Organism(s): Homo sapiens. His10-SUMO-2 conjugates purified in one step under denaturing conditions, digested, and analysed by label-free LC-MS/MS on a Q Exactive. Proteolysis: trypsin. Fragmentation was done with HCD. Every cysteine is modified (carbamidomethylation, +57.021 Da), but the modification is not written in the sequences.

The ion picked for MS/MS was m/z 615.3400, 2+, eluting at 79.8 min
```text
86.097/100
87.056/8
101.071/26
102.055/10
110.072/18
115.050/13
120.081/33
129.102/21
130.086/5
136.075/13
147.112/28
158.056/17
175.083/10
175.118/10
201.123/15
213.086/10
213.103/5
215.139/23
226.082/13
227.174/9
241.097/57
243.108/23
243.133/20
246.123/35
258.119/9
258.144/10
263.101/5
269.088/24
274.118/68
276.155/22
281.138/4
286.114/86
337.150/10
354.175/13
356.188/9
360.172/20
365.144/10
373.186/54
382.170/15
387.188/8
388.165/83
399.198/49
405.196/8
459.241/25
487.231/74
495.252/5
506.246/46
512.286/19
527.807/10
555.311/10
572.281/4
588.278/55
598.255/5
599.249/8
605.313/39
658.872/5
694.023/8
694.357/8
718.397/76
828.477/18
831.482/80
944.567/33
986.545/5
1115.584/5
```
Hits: {"[+43.0058]-NQLLLVTEEK": "secure, 99%"}
Modifications: carbamylation on the N-terminus
Formula: C53H92N14O19
Mass error: -0.7 ppm
Intensity explained: 50%
Backbone bonds with an ion: 9 of 9
From protein: MORC family CW-type zinc finger protein 3 (MORC3, Q14149)
Organism: Homo sapiens
Measured neutral mass: 1228.665 Da
Stretches of unproven order: none
Fragment assignments: 86.097: L/I immonium; 87.056: N immonium; 101.071: Q immonium; 102.055: E immonium; 129.102: y1-H2O; 130.086: y1-NH3; 147.112: y1; 158.056: b1; 201.123: VT internal; 227.174: LL internal; 258.119: a2; 258.144: y2-H2O; 269.088: b2-NH3; 276.155: y2; 286.114: b2; 382.170: b3-NH3; 387.188: y3-H2O; 399.198: b3; 405.196: y3; 495.252: b4-NH3; 506.246: y4; 512.286: b4; 527.807: y9-H2O²⁺; 605.313: y5; 718.397: y6; 831.482: y7; 944.567: y8